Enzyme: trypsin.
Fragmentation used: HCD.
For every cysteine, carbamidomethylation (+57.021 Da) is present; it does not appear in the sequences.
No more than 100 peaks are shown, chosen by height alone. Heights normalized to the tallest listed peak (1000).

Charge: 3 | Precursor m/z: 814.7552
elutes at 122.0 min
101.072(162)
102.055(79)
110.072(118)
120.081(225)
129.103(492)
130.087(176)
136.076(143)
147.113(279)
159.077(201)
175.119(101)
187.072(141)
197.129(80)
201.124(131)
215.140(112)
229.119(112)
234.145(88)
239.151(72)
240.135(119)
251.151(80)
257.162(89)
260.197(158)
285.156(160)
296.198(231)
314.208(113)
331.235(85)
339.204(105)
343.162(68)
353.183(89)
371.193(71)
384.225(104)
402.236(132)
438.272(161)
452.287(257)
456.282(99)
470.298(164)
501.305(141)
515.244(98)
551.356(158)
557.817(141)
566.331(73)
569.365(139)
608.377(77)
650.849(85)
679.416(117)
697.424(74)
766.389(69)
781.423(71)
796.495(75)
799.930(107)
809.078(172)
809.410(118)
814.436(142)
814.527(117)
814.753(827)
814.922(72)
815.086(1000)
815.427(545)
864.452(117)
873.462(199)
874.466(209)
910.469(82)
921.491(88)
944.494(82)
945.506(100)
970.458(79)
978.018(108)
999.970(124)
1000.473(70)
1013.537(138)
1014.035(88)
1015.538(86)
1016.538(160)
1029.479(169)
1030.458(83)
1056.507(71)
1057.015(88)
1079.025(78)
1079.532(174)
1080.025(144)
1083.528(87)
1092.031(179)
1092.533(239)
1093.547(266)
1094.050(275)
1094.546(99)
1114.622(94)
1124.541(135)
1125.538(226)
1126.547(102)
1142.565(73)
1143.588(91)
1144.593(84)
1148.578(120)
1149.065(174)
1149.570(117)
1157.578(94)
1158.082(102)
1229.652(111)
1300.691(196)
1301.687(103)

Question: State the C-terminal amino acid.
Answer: Lysine, symbol K.

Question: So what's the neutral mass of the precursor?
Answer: Mass (neutral) 2441.244 Da, computed as (m/z − 1.00728) × 3.

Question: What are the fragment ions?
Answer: y1 147.113, y2 260.197, y3 331.235, y10 1114.622, y10 2+ 557.817, y11 1229.652, y12 1300.691, y12 2+ 650.849, y15 2+ 799.930, y16 2+ 864.452, y18 2+ 978.018, y19 2+ 1013.537, y20 2+ 1093.547, y21 2+ 1157.578, b2 257.162, b9 1029.479, b9 2+ 515.244, b10 1142.565, b18 2+ 999.970, b19 2+ 1056.507, b20 2+ 1092.031, b21 2+ 1148.578, y1-H2O 129.103, y1-NH3 130.087, y3-NH3 314.208, y21-NH3 2+ 1149.065, b2-H2O 239.151, b2-NH3 240.135, b2-H2O 2+ 120.081, b10-NH3 1125.538, parent-NH3 3+ 809.078, parent 3+ 814.753, internal-AIAD 371.193, immonium Q 101.072, immonium E 102.055, parent-NH3 3+ isotope 809.410, parent 3+ isotope 815.086, parent 3+ 2nd isotope 815.427, b18 2+ isotope 1000.473, y19 2+ isotope 1014.035, b19 2+ isotope 1057.015, b20 2+ isotope 1092.533, y20 2+ isotope 1094.050, y20 2+ 2nd isotope 1094.546, b10-NH3 isotope 1126.547, y21-NH3 2+ isotope 1149.570, y21 2+ isotope 1158.082, y12 isotope 1301.687

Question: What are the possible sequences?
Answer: KQCANLQ[Deamidated]NAIADAEQRGELALK [85%]; or KQCAN[Deamidated]LQNAIADAEQRGELALK [5%]; or KQCANLQN[Deamidated]AIADAEQRGELALK [5%]
The doubt is over which residue is modified.

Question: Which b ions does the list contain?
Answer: b2, b9, b10, b18, b19, b20 and b21.